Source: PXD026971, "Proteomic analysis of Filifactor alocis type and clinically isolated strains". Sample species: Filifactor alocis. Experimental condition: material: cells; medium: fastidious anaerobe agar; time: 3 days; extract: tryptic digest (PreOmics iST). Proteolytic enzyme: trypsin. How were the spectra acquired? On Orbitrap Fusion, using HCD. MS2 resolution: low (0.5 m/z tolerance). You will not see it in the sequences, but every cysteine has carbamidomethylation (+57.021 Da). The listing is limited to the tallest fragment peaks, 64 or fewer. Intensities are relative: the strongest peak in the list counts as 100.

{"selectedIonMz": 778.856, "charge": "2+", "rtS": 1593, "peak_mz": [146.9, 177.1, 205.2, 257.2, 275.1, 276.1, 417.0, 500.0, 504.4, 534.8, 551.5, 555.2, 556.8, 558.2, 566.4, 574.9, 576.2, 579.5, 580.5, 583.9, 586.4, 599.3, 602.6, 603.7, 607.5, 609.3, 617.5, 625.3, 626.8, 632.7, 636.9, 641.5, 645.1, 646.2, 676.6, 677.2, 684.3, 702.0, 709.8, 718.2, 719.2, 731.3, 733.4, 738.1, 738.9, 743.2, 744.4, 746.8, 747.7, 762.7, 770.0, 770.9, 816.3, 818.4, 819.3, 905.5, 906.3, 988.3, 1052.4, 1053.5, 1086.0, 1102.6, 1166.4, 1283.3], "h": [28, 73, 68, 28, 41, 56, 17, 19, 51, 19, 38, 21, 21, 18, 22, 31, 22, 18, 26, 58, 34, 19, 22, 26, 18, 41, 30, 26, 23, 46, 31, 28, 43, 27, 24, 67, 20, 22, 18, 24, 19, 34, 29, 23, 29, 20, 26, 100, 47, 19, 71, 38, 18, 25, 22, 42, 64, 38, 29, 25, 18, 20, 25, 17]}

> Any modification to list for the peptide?
Yes, as follows: oxidation on M6.

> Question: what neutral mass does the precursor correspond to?
Evaluating 2 × (m/z − 1.00728) gives 1555.697 Da.

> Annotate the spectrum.
146.9: y1
177.1: a2
205.2: b2
257.2: y2-H2O
275.1: y2
276.1: b3
504.4: y4
583.9: y10++
599.3: y5-H2O
617.5: y5
641.5: y11++
677.2: y12++
731.3: y6
770.0: precursor-H2O++
818.4: y7
905.5: y8
1052.4: y9
1166.4: y10

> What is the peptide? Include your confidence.
GFADNM[+15.9949]SSNINDKK, 99%

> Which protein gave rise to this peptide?
UBA/TS-N domain protein (HMPREF0389_00689, D6GPR6), residues 45 to 58.

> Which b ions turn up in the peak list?
b2 and b3.